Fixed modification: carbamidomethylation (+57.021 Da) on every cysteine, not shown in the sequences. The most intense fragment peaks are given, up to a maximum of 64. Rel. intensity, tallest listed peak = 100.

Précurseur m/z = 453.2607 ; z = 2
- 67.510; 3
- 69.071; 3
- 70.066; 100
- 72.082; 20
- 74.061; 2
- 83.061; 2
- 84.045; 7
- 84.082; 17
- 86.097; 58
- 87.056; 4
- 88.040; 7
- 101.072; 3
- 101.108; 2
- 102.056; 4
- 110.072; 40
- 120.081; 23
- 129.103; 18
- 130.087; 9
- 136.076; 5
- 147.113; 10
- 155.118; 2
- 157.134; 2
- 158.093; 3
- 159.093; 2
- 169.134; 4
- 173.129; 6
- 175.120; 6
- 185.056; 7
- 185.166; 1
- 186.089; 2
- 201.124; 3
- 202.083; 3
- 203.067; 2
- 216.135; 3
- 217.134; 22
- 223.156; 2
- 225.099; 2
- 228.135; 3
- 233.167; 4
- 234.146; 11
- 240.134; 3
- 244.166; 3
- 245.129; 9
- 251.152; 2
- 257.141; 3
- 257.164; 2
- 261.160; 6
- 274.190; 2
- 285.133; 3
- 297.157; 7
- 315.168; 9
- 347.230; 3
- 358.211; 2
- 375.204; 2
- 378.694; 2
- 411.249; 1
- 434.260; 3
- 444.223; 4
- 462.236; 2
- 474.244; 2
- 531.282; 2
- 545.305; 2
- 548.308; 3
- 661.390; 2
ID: PFLNSISK [0.85]
PTMs: none
Molecular formula: C42H68N10O12
Calculated mass: 904.5018 Da
Protein match: 26S proteasome non-ATPase regulatory subunit 11 (PSMD11, O00231)
Residues: 75-82
Observed mass: 904.507 Da
Stretches of unproven order: P1-F2
Assignments:
147.113	y(1) +K
234.146	y(2) +S
347.230	y(3) +I
434.260	y(4) +S
548.308	y(5) +N
661.390	y(6) +L
245.129	b(2) +PF
358.211	b(3) +L
129.103	y(1)-H2O
130.087	y(1)-NH3
216.135	y(2)-H2O
531.282	y(5)-NH3
217.134	a(2)
173.129	int. SI-CO
201.124	int. SI
202.083	int. NS
228.135	int. LN
233.167	int. FL-CO
261.160	int. FL
297.157	int. LNS-H2O
315.168	int. LNS
375.204	int. FLN
462.236	int. FLNS
70.066	imm(P)
84.082	imm(K-NH3)
86.097	imm(L/I)
87.056	imm(N)
101.108	imm(K)
120.081	imm(F)

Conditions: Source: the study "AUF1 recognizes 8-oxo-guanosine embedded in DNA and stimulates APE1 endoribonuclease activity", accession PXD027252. This sample is of Homo sapiens origin. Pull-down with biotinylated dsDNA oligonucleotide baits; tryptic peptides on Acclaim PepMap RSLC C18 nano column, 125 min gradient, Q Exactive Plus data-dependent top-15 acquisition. Digestion was done with trypsin. Note that fragmentation was by HCD.